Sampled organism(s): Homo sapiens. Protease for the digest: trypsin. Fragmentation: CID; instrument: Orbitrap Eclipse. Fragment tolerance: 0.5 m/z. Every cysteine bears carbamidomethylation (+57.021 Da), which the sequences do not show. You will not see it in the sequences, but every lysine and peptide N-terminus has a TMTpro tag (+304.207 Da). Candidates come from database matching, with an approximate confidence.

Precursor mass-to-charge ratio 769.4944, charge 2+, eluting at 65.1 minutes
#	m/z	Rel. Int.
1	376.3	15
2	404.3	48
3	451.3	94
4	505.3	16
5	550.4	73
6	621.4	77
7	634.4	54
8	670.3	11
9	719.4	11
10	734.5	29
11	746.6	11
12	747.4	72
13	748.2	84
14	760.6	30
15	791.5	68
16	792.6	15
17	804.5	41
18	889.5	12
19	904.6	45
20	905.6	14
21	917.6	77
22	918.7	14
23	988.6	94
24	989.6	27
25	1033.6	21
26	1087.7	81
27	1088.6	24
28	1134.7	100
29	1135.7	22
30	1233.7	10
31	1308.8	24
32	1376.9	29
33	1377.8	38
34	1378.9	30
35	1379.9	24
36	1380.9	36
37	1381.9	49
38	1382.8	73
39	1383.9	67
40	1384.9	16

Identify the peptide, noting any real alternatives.
VTELGLAVK (high, 99%)

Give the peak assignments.
1134.7 → y8
451.3 → y1
988.6 → b7
1087.7 → b8
621.4 → y3
917.6 → b6
550.4 → y2
747.4 → b4
791.5 → y5
634.4 → b3
404.3 → b1
904.6 → y6
804.5 → b5
760.6 → precursor-18^2+
734.5 → y4
989.6 → b7 M+1
1088.6 → b8 M+1
1135.7 → y8 M+1
1033.6 → y7
505.3 → b2
376.3 → a1
792.6 → y5 M+1
918.7 → b6 M+1
905.6 → y6 M+1
889.5 → a6
719.4 → a4

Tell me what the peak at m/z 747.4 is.
The signal at m/z 747.4 corresponds to b4, namely the first 4 residues (VTEL), charge 1+.

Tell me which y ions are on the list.
y1, y2, y3, y4, y5, y6, y7 and y8.

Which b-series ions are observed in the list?
b1, b2, b3, b4, b5, b6, b7 and b8.